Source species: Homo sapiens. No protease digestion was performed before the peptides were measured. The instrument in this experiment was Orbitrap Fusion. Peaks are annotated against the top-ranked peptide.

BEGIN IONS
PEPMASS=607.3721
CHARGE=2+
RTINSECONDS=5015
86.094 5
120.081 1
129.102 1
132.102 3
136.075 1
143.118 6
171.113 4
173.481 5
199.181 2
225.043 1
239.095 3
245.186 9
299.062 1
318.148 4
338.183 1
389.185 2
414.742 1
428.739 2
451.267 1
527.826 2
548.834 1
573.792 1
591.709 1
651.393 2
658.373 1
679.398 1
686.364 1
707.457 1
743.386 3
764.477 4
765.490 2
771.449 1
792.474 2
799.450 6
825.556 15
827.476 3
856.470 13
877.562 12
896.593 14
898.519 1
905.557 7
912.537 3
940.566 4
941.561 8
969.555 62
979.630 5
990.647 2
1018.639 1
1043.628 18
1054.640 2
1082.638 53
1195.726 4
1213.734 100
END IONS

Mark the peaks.
1213.734  precursor
969.555  b9
1082.638  b10
1043.628  y9
825.556  y7
896.593  y8
856.470  b8
245.186  y2
941.561  a9
905.557  b9-CH4SO
143.118  a2
979.630  y9-CH4SO
318.148  b3
171.113  b2
132.102  y1
743.386  b7
1054.640  a10
792.474  b8-CH4SO
428.739  b8²⁺
389.185  b4
1018.639  b10-CH4SO

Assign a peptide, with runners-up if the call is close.
#1 AVM(ox)APRTLLLL - confident, 99%

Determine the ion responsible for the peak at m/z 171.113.
m/z 171.113 is labelled b2, which refers to the first 2 residues (AV), charge 1+.